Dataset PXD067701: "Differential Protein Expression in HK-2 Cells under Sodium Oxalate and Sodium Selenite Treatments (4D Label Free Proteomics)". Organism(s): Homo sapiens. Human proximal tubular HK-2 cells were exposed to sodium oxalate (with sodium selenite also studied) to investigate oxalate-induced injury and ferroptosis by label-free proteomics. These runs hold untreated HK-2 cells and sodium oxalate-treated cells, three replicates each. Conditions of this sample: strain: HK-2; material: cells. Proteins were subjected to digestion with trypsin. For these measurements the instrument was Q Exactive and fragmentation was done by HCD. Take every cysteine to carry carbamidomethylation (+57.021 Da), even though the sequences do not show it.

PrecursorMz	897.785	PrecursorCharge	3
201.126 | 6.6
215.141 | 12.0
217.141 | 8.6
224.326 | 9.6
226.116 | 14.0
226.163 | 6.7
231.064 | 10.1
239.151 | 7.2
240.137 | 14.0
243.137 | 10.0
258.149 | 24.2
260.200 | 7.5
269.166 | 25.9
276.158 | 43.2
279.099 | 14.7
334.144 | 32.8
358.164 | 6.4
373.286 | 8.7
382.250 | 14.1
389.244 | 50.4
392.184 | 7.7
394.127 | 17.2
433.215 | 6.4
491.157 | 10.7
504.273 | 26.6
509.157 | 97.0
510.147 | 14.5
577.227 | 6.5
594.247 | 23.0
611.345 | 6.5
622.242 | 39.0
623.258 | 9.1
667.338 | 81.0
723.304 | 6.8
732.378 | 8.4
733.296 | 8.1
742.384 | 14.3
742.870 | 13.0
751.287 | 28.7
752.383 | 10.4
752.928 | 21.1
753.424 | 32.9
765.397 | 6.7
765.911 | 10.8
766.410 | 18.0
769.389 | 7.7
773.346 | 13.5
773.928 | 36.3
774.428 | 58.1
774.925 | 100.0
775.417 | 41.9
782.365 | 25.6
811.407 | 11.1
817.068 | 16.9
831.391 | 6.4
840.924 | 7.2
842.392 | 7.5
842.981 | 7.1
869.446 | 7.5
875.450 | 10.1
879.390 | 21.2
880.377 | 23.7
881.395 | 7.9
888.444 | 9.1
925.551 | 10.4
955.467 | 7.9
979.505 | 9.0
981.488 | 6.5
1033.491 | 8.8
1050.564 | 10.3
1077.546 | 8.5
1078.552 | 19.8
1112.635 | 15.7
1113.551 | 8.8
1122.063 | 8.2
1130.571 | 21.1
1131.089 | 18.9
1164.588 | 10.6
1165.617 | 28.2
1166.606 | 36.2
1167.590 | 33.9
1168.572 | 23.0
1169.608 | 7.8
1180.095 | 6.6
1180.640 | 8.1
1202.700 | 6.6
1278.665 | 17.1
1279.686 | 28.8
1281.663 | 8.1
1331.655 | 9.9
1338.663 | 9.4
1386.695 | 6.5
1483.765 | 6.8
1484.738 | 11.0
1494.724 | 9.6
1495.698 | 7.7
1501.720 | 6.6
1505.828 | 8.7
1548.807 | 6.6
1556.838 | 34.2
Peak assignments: 732.378 is y(6), 1168.572 is y(10), 1331.655 is y(11) +Y, 1494.724 is y(12) +Y, 1033.491 is y(17)++, 243.137 is b(2) +EL, 888.444 is y(14)-H2O++, 981.488 is y(16)-NH3++, 881.395 is b(9)-NH3, 215.141 is a(2)
Putative peptide: ELPQGTSGQLWYYGEHLFMLHGK
Probability correct: 90%
Elemental formula: C125H179N31O34S
Share of listed intensity explained: 6%
Backbone bonds with an ion: 6 of 22
From protein: Nucleolar protein 11 (NOL11, Q9H8H0)
Residues: 302-324
Neutral mass: 2690.333 Da
Order not fixed by the main ion series: E1-L2, P3-T6, S7-W11, G14-L17, F18-K23